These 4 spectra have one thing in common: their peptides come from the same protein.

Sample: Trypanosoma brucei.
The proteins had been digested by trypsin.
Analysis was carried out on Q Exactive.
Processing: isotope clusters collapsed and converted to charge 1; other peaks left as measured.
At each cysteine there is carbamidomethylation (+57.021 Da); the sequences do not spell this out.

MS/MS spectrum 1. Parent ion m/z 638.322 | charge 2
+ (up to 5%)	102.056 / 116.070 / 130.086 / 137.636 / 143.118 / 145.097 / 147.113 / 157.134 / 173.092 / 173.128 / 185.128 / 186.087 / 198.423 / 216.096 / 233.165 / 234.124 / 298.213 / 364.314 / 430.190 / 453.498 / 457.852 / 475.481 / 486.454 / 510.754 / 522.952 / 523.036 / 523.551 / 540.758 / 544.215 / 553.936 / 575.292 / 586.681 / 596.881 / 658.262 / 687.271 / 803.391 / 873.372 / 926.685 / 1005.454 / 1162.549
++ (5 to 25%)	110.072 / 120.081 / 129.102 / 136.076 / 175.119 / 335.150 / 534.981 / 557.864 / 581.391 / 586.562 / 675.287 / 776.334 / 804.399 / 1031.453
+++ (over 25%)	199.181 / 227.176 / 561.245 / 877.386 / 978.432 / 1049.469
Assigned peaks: 175.12 = y1 +R | 335.15 = y2 +C | 561.25 = y4 +PE | 675.29 = y5 +N | 776.33 = y6 +T | 877.39 = y7 +T | 978.43 = y8 +T | 1049.47 = y9 +A | 1162.55 = y10 +I | 227.18 = b2 +II | 298.21 = b3 +A | 544.22 = y4-17 | 658.26 = y5-17 | 430.19 = y7-18^2+ | 1031.45 = y9-18 | 199.18 = a2 | 145.10 = int AT-28 | 157.13 = int IA-28 | 173.09 = int AT | 185.13 = int IA | 216.10 = int TN | 102.06 = Imm-E
Match: IIATTTNPECR (near certain, 99%)

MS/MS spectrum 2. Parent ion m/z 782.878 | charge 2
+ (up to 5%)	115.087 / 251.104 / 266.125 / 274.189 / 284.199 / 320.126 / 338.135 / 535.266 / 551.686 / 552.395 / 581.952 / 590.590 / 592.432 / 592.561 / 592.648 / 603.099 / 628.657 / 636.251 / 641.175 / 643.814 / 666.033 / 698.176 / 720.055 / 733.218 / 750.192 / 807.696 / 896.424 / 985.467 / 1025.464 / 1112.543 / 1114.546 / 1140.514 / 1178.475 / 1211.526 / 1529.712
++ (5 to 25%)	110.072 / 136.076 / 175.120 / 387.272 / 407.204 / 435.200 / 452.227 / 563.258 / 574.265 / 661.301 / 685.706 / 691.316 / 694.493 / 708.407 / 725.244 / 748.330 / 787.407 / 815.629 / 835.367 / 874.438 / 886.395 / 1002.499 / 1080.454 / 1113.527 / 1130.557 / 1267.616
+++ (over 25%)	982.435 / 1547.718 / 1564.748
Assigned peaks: 175.12 = y1 +R | 274.19 = y2 +V | 387.27 = y3 +I | 787.41 = y7 | 874.44 = y8 +S | 1002.50 = y9 +Q | 1130.56 = y10 +Q | 1267.62 = y11 +H | 435.20 = b4 | 563.26 = b5 +Q | 691.32 = b6 +Q | 835.37 = b8 +SG | 1178.48 = b11 +NND | 985.47 = y9-17 | 1112.54 = y10-18 | 1113.53 = y10-17 | 407.20 = a4 | 535.27 = a5 | 1564.75 = p | 452.23 = int SVHQ | 110.07 = Imm-H
Match: (-17.03)-QSVHQQSGNNDIVR (near certain, 99%)

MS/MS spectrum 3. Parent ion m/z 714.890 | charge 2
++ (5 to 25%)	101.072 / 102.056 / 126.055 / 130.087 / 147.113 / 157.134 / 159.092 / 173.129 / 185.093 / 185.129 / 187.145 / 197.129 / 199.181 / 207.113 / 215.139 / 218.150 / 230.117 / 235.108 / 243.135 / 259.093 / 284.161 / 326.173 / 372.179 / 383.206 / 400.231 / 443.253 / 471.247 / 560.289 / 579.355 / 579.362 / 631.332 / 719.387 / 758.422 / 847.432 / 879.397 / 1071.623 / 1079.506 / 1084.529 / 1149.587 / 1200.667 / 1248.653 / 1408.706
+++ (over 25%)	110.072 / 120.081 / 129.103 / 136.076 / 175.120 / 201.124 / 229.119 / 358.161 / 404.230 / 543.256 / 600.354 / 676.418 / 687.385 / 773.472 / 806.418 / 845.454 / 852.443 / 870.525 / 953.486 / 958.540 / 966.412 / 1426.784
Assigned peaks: 147.11 = y1 +K | 218.15 = y2 +A | 404.23 = y3 +W | 600.35 = y5 +PV | 687.39 = y6 +S | 758.42 = y7 +A | 845.45 = y8 +S | 958.54 = y9 +L | 1071.62 = y10 +I | 1200.67 = y11 +E | 229.12 = b2 +VE | 358.16 = b3 +E | 471.25 = b4 +I | 129.10 = y1-18 | 130.09 = y1-17 | 201.12 = a2 | 443.25 = a4 | 284.16 = int SPV | 372.18 = int EEI | 383.21 = int PVW | 102.06 = Imm-E | 159.09 = Imm-W
Match: VEEILSASPVWAK (near certain, 99%)

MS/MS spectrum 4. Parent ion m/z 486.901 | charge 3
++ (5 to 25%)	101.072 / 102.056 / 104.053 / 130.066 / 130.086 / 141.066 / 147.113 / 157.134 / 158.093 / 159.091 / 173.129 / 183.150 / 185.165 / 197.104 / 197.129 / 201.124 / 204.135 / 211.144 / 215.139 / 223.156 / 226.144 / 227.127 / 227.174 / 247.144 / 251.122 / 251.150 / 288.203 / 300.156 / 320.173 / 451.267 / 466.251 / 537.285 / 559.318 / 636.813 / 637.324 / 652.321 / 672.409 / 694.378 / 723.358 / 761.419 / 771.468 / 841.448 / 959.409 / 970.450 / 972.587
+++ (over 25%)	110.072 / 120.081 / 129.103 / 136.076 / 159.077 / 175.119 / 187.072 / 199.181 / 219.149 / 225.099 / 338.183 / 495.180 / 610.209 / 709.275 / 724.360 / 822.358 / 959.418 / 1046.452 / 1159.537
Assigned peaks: 175.12 = y1 +R | 495.18 = y3 +CC | 610.21 = y4 +D | 709.28 = y5 +V | 822.36 = y6 +L | 959.42 = y7 +H | 1046.45 = y8 +S | 1159.54 = y9 +L | 636.81 = y10^2+ +L | 187.07 = b2 +DA | 300.16 = b3 +L | 637.32 = b6 +LSH | 158.09 = y1-17 | 159.08 = a2 | 173.13 = int LS-28 | 197.10 = int SH-28 | 199.18 = int LL-28 | 201.12 = int LS | 223.16 = int HL-28 | 225.10 = int SH | 227.17 = int LL | 251.15 = int HL | 320.17 = int LSH-18 | 338.18 = int LSH | 451.27 = int LLSH | 110.07 = Imm-H
Match: DALLSHLVDCCR (near certain, 99%)

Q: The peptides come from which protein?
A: Endosomal trafficking protein RME-8, putative (Tb06.2N9.230, Q584Z0).